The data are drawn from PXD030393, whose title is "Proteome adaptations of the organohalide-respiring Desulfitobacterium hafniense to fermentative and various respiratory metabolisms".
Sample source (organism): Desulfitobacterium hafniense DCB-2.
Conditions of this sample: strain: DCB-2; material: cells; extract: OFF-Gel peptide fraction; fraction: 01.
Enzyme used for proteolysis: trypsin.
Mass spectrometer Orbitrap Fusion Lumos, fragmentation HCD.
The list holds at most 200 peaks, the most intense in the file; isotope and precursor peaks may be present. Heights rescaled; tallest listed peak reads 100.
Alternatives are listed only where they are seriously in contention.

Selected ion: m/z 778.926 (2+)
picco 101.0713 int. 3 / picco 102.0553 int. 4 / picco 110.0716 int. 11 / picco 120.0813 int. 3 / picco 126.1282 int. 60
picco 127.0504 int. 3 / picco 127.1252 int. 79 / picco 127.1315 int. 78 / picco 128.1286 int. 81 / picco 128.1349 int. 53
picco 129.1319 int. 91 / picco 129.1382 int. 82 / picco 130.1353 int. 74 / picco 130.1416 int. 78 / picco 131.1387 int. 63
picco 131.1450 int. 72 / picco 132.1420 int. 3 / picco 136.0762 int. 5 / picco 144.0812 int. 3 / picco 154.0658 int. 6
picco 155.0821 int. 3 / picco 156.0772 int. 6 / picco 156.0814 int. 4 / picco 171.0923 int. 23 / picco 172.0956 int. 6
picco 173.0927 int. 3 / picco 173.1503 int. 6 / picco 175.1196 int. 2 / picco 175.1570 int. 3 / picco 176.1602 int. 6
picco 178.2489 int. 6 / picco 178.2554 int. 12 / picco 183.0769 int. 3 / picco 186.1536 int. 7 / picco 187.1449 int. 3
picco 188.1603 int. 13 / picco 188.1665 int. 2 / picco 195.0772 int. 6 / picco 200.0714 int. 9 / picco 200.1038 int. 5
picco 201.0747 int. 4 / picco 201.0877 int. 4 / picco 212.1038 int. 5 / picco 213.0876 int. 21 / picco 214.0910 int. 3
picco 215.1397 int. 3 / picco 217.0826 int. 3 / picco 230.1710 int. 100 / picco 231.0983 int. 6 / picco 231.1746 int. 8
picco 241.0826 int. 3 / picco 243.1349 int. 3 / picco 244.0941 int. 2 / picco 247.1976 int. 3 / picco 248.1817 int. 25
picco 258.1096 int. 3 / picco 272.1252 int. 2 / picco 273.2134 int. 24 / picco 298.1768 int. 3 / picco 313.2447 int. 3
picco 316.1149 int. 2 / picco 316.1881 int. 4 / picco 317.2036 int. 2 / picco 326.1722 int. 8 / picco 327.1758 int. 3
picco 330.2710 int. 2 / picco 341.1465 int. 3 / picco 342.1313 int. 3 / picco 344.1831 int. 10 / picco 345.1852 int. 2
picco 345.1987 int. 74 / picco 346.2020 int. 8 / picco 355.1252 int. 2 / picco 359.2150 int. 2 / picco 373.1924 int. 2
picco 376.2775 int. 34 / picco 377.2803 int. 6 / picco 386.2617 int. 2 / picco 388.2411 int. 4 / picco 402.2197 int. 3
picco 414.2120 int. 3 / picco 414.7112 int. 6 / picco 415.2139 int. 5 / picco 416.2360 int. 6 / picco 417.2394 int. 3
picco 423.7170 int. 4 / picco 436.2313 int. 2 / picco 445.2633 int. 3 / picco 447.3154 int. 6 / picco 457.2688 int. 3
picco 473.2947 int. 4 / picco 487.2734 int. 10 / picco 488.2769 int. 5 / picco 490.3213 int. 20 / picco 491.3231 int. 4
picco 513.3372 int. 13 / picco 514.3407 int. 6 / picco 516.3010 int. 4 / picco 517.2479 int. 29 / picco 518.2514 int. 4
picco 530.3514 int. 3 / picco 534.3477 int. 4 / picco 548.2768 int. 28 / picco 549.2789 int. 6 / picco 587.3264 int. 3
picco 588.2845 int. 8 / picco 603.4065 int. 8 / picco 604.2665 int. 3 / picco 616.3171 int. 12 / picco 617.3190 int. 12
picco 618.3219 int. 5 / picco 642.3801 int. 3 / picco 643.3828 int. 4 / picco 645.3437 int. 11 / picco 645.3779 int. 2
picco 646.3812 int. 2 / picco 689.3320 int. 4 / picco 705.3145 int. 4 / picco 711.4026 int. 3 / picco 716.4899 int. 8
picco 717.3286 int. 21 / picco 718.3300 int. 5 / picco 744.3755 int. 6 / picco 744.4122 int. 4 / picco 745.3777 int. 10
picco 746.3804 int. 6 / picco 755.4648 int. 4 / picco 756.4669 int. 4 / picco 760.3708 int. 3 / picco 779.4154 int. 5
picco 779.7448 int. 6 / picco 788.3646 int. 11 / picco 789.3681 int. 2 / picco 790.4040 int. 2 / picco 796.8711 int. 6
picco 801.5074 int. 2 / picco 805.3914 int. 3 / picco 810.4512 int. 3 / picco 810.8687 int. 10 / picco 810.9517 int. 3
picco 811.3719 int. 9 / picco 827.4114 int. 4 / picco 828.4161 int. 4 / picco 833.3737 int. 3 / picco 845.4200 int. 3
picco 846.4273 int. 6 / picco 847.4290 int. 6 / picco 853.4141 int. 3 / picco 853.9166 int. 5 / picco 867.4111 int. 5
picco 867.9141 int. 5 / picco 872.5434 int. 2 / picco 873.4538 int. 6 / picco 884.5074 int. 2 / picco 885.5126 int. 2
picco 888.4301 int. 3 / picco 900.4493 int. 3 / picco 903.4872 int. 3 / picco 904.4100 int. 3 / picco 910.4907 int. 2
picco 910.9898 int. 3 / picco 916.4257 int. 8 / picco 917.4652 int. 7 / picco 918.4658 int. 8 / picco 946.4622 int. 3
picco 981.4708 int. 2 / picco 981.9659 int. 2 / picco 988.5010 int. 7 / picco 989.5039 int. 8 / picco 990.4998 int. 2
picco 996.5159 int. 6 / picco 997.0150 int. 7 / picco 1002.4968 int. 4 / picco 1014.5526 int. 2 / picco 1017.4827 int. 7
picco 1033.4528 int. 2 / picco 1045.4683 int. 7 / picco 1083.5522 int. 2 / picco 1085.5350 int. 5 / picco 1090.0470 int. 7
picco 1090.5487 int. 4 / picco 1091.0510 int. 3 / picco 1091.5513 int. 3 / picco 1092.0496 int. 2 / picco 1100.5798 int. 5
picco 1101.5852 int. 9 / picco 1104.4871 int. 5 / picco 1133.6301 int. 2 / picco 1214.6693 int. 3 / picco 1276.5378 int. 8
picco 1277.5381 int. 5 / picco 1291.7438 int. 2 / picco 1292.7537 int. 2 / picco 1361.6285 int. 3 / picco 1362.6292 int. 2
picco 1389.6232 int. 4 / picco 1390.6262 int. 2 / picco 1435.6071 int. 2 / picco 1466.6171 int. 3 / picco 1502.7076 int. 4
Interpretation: (+42.01)-STLISEELEHK(+229.16)
Reliability: strong
Runners-up: none close
Mods: acetylation on the N-terminus and a TMT 6/10/11-plex tag on K11
Chemical formula: C65[13C]4H114N15[15N]O24
Theoretical neutral mass: 1555.8296 Da
Taxon: Desulfitobacterium hafniense
Peaks accounted for:
| m/z | ion |
|---|---|
| 230.1710 | tag ion |
| 129.1319 | reporter |
| 129.1382 | reporter |
| 128.1286 | reporter |
| 127.1252 | reporter |
| 127.1315 | reporter |
| 130.1416 | reporter |
| 130.1353 | reporter |
| 131.1450 | reporter |
| 131.1387 | reporter |
| 126.1282 | reporter |
| 128.1349 | reporter |
| 376.2775 | y1 |
| 213.0876 | b2-H2O |
| 513.3372 | y2 |
| 110.0716 | H immonium |
| 344.1831 | b3 |
| 326.1722 | b3-H2O |
| 231.1746 | tag ion M+1 |
| 996.5159 | y6-NH3 |
| 377.2803 | y1 M+1 |
| 231.0983 | b2 |
| 514.3407 | y2 M+1 |
| 1100.5798 | y7 |
| 102.0553 | a1 |
| 316.1881 | a3 |
| 755.4648 | y4 |
| 756.4669 | y4 M+1 |
| 327.1758 | b3-H2O M+1 |
| 132.1420 | reporter M+1 |
| 457.2688 | b4 |
| 214.0910 | b2-H2O M+1 |
| 642.3801 | y3 |
| 1083.5522 | y7-NH3 |
| 884.5074 | y5 |
| 345.1852 | b3 M+1 |
| 885.5126 | y5 M+1 |